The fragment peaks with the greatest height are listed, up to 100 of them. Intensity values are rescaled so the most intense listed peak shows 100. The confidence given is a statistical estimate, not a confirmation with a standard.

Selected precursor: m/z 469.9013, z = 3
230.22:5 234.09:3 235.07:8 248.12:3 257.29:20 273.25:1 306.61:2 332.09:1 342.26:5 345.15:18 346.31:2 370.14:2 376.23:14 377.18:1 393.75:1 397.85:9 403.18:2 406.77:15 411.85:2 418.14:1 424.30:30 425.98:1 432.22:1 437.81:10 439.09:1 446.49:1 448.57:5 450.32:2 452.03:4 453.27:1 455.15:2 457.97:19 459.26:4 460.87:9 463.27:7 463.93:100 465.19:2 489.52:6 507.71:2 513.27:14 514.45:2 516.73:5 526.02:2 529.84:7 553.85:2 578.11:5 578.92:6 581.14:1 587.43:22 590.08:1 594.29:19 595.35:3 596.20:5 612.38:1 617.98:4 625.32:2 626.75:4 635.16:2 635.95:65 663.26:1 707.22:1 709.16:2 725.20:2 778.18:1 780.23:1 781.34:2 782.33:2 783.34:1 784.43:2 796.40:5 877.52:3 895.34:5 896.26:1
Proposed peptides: {"HPDMDEAVHK(tmt)": "99%"}
Elemental formula: C57[13C]4H95N16[15N]O19S | Mass error: +0.4 ppm | Cleavages seen: 8 of 9 | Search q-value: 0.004 | Residues whose order the peaks leave open: M4-D5
Identified fragments: b(2) 235.07, y(2)++ 257.29, y(4)++ 342.26, b(9)+++ 345.15, y(1) 376.23, y(1) 13C 377.18, y(5)-H2O++ 397.85, y(5)++ 406.77, y(9)+++ 424.30, prec-H2O+++ 463.93, y(2) 513.27, y(2) 13C 514.45, b(9)++ 516.73, y(7)++ 529.84, y(8)++ 587.43, y(3)-H2O 594.29, b(5) 596.20, y(9)++ 635.95, b(7) 796.40, b(8) 895.34, b(8) 13C 896.26

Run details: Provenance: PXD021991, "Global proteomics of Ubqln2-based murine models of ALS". Species in the dataset: Homo sapiens and Mus musculus. Protease for the digest: trypsin. Fragmentation: CID. The fragment scans are low resolution (about ±0.5 m/z).